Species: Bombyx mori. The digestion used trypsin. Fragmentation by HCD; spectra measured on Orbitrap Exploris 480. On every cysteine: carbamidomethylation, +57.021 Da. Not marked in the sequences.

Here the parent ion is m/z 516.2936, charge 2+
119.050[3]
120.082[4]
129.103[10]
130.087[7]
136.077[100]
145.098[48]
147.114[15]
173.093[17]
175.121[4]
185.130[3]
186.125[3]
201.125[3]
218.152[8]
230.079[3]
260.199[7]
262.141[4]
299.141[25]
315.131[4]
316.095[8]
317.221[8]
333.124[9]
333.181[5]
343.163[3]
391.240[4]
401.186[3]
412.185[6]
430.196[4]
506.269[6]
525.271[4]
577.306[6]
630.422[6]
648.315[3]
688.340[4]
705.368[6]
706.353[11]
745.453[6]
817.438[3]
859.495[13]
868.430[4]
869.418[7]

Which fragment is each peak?
y1-H2O at 129.103, y1-NH3 at 130.087, a2 at 145.098, y1 at 147.114, b2 at 173.093, y2-NH3 at 201.125, y2 at 218.152, y3 at 317.221, NDL internal at 343.163, NDLS internal at 430.196, y6 at 630.422, y7 at 745.453, y8 at 859.495

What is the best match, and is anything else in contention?
TANDLSIVAK
Conf.: 0.99